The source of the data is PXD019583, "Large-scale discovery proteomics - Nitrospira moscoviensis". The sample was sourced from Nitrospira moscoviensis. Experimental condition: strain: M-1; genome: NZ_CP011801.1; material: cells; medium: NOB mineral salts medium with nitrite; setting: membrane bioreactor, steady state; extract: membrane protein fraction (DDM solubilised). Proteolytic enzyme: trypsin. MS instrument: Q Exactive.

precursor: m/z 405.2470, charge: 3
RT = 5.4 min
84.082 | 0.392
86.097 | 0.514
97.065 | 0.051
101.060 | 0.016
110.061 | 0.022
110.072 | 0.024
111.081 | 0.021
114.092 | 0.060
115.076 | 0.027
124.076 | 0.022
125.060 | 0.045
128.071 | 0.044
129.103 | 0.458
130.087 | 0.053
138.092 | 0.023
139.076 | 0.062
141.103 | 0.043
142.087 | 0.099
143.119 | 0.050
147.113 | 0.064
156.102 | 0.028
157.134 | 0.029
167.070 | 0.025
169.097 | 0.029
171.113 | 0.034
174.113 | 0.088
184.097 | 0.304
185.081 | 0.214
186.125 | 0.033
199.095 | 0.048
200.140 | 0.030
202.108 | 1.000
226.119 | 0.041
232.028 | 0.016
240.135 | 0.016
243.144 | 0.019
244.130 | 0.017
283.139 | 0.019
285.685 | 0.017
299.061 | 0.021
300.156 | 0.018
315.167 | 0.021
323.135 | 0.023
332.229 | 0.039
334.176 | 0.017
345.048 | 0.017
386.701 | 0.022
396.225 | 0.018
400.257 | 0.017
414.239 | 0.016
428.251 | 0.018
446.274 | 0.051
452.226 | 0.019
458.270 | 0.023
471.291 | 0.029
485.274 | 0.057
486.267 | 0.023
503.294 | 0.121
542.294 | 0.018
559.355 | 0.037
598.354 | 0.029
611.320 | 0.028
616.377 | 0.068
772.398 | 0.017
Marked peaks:
m/z 86.10: L/I immonium
m/z 129.10: y1-H2O
m/z 84.08: K-NH3 immonium
m/z 503.29: y4
m/z 616.38: y5
m/z 147.11: y1
m/z 485.27: b5
m/z 130.09: y1-NH3
m/z 446.27: y3
m/z 143.12: a2
m/z 141.10: b3-H2O^2
m/z 332.23: y2
m/z 171.11: b2
m/z 598.35: b6
m/z 458.27: y8^2
m/z 486.27: y4-NH3
m/z 315.17: int(AKD)
m/z 243.14: b5^2
m/z 396.23: b4-H2O
m/z 300.16: int(DAI)
m/z 428.25: int(KDAI)
m/z 414.24: b4
Best hit: VAKDAILGNK[+57.0215]K
Confidence: probable
Molecular formula: C53H96N16O16 | Calculated mass: 1212.7190 Da | Protein match: Viral histone-like protein (hupB, A0A0K2GIF8) | Protein positions: 86-96 | Protein's organism: Nitrospira moscoviensis